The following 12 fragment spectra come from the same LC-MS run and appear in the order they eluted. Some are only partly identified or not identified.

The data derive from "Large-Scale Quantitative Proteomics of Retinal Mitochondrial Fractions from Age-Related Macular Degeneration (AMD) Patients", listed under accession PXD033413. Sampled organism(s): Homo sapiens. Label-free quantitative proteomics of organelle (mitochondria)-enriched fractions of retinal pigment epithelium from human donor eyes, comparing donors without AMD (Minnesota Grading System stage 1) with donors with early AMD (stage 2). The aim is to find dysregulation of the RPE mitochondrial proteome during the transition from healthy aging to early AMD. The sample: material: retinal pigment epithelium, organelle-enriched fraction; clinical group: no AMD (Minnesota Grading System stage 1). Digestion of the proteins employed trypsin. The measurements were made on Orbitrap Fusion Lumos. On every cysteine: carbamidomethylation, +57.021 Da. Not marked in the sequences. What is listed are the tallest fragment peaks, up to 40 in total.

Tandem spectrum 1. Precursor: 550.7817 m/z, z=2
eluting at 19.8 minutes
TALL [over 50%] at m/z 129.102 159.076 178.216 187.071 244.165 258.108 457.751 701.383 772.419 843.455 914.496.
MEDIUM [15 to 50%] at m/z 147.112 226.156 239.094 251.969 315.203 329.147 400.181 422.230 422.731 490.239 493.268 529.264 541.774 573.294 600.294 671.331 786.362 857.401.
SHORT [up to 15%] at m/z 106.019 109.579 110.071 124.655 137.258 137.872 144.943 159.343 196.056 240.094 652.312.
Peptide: DAAAAKEEAPK
Match confidence: almost certain
Modified residues: none
Matched intensity: 78%
Neutral mass: 1099.549 Da
Stretches of unproven order: none
Annotated peaks: 244.165 y2, 772.419 y7, 187.071 b2, 258.108 b3, 457.751 y9^2+, 159.076 a2, 843.455 y8, 129.102 y1-18, 701.383 y6, 914.496 y9, 857.401 b9, 315.203 y3, 329.147 b4, 493.268 y10^2+, 573.294 y5, 786.362 b8, 541.774 precursor-18^2+, 422.731 y8^2+ iso1, 422.230 y8^2+, 147.112 y1, 400.181 b5, 226.156 y2-18, 240.094 b3-18

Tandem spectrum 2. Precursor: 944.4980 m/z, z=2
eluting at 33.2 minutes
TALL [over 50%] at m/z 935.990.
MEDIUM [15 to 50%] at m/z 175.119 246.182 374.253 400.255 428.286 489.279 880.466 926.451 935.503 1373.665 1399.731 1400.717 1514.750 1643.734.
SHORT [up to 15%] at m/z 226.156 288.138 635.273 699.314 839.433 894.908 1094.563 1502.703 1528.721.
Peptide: LPKPSRDELFTDDKAR
Match confidence: highly likely
Modified residues: none
Matched intensity: 59%
Neutral mass: 1886.981 Da
Stretches of unproven order: L1-P2, K3-D7, E8-D12, K14-A15
Annotated peaks: 935.990 precursor-17^2+, 374.253 y3, 935.503 precursor-18^2+, 1514.750 b13, 489.279 y4, 1399.731 b12, 175.119 y1, 1094.563 y9, 839.433 y14^2+, 226.156 internal PK

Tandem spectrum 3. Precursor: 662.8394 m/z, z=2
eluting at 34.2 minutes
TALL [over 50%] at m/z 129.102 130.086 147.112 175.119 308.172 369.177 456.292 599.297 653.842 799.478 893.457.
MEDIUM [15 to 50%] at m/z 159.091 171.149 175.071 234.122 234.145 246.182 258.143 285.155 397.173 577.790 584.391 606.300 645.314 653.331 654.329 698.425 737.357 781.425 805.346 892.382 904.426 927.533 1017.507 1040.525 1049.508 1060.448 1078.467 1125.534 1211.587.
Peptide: IGNFSTDIKDSK
Match confidence: almost certain
Modified residues: none
Matched intensity: 36%
Neutral mass: 1323.664 Da
Stretches of unproven order: S5-D10
Annotated peaks: 147.112 y1, 893.457 y8, 129.102 y1-18, 130.086 y1-17, 653.842 precursor-18^2+, 285.155 b3, 577.790 y10^2+, 606.300 y11^2+, 654.329 precursor-17^2+, 1211.587 y11, 234.145 y2, 1040.525 y9

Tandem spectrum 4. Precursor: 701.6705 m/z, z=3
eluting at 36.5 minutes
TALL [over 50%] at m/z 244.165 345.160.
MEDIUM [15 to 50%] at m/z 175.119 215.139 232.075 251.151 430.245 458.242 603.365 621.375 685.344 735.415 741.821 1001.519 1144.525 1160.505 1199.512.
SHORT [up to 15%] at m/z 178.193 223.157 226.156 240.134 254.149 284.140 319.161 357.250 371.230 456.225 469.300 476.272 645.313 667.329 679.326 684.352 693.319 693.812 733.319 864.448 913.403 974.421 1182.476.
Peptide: EKLHIPWGDNSNQQHGDK
Match confidence: highly likely
Modified residues: none
Matched intensity: 23%
Neutral mass: 2101.990 Da
Stretches of unproven order: E1-L3, H4-I5, P6-W7, G8-N10, S11-Q14, G16-K18
Annotated peaks: 741.821 y13^2+, 621.375 b5, 603.365 b5-18, 1199.512 y11, 240.134 b2-18, 319.161 y3, 913.403 y8, 456.225 y4, 371.230 b3, 733.319 y13-17^2+, 1182.476 y11-17

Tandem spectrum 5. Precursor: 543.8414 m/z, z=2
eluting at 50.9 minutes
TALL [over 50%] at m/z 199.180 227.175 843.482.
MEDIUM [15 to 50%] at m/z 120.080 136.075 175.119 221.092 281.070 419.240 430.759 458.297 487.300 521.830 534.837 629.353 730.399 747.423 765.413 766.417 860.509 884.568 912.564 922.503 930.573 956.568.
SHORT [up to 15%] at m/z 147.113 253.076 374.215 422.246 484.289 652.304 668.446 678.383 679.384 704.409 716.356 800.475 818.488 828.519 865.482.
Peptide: IILTARPFR
Match confidence: almost certain
Modified residues: none
Matched intensity: 65%
Neutral mass: 1085.668 Da
Stretches of unproven order: T4-R6, P7-F8
Annotated peaks: 199.180 a2, 843.482 y7-17, 227.175 b2, 175.119 y1, 730.399 y6-17, 860.509 y7, 419.240 y3, 912.564 b8, 430.759 y7^2+, 487.300 y8^2+, 884.568 a8, 120.080 Imm-F, 629.353 y5-17, 534.837 precursor-18^2+, 956.568 y8-17, 747.423 y6, 668.446 b6, 422.246 y7-17^2+, 374.215 y6^2+

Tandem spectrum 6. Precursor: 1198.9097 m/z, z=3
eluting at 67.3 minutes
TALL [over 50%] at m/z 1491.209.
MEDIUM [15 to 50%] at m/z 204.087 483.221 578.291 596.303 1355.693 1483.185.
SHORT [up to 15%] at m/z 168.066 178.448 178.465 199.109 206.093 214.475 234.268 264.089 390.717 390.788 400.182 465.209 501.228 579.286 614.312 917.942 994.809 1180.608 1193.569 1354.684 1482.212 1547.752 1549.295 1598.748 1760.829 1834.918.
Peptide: TPNSTLPPAGRPSEEPEPDYEAIQTLNREEEK
Match confidence: about even
Neutral mass: 3593.707 Da
Annotated peaks: 1491.209 y26^2+, 596.303 b6-18, 483.221 b5-18, 614.312 b6, 1547.752 y27^2+, 1482.212 y26-18^2+, 1760.829 b17, 400.182 b4, 501.228 b5, 199.109 b2, 917.942 y15^2+

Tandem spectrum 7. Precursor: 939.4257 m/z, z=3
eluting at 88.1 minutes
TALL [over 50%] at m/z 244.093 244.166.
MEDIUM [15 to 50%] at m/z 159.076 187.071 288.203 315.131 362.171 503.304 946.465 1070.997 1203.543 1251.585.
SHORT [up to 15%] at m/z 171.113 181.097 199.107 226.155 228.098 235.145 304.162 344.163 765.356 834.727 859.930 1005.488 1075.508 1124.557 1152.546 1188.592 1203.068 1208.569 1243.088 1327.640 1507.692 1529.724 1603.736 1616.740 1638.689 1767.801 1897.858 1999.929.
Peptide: DAGAPTYMYEFQYRPSFSSDMKPK
Match confidence: highly likely
Modified residues: none
Matched intensity: 65%
Neutral mass: 2815.255 Da
Stretches of unproven order: D1-A2, Y9-D20, M21-K22, P23-K24
Annotated peaks: 244.093 b3, 244.166 y2, 187.071 b2, 1251.585 y20^2+, 159.076 a2, 1070.997 y17^2+, 503.304 y4, 315.131 b4, 362.171 internal PTY, 199.107 internal PT, 171.113 internal PT-28, 344.163 internal PTY-18, 181.097 internal PT-18, 226.155 y2-18, 1152.546 y18^2+, 1005.488 y16^2+, 1203.068 y19^2+, 1243.088 y20-17^2+

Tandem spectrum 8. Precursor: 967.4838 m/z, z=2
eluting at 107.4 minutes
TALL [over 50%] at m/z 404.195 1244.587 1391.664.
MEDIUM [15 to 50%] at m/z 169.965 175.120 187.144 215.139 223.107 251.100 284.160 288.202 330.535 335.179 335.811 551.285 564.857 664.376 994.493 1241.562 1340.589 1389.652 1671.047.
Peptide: LTSIQFSYNTDITQFR
Match confidence: highly likely
Modified residues: none
Matched intensity: 53%
Neutral mass: 1932.953 Da
Stretches of unproven order: L1-T2, S3-Q5, S7-Y8, N9-D11, I12-F15
Annotated peaks: 1244.587 y10, 1391.664 y11, 284.160 b3-18, 994.493 y8, 175.120 y1, 664.376 y5, 223.107 internal SY-28, 187.144 a2, 215.139 b2, 251.100 internal SY

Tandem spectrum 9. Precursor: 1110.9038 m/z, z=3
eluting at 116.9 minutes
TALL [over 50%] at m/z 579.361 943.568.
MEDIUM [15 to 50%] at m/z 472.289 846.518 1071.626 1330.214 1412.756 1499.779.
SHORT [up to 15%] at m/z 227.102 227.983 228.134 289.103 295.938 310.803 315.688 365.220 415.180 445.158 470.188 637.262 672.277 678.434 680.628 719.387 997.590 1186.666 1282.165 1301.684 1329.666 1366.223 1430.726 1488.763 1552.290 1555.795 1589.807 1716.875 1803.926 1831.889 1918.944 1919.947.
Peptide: VQEDEAPPRPPLPELYSPEDQPPAVPPLPR
Match confidence: highly likely
Modified residues: none
Matched intensity: 81%
Neutral mass: 3329.690 Da
Stretches of unproven order: V1-Q2, E3-A6, P7-L12, P13-E14, L15-Y16, P18-E19, P23-A24, P26-R30
Annotated peaks: 579.361 y5, 943.568 y9, 1330.214 y24^2+, 1412.756 y13, 1071.626 y10, 846.518 y8, 472.289 y9^2+, 1499.779 y14, 1919.947 b17 iso1, 228.134 b2, 1329.666 b12, 1301.684 a12, 1831.889 b16, 470.188 internal PEDQ, 1552.290 y28^2+, 1918.944 b17, 365.220 internal PPAV, 1803.926 a16, 1555.795 b14, 672.277 b6, 678.434 y6, 1186.666 y11, 227.102 internal PE, 445.158 internal EDEA

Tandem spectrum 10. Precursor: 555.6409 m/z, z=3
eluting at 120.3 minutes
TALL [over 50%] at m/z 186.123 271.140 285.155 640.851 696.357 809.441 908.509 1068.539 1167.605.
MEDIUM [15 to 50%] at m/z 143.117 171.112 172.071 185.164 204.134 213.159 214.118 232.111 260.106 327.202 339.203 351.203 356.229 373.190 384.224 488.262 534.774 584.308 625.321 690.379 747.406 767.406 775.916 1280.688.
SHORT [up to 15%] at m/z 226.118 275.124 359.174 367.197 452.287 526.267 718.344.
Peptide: GLTIVGSVLEGTYLDK
Match confidence: about even
Neutral mass: 1663.901 Da
Annotated peaks: 640.851 y12^2+, 696.357 y6, 171.112 b2, 1280.688 y12, 143.117 a2

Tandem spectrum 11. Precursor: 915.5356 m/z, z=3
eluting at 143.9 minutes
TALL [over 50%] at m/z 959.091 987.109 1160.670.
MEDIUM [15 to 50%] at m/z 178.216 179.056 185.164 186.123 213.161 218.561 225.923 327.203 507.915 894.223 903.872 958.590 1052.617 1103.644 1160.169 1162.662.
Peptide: VLNVNTMGPIGVTLALLPLLQQARGR
Match confidence: about even
Neutral mass: 2743.585 Da
Annotated peaks: 1160.670 y22^2+ iso1, 987.109 y19^2+, 959.091 y18^2+ iso1, 1160.169 y22^2+, 958.590 y18^2+, 213.161 b2, 327.203 b3, 185.164 a2, 1052.617 y20^2+

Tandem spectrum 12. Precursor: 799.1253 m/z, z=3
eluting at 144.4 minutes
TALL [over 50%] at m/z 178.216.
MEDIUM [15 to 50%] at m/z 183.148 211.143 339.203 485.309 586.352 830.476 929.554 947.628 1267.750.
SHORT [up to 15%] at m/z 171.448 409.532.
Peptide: YSLPASPSVILPIQVMLTPLQK
Match confidence: about even
Neutral mass: 2394.354 Da
Annotated peaks: 485.309 y4, 929.554 y8, 339.203 internal PIQ, 1267.750 y11, 586.352 y5, 830.476 y7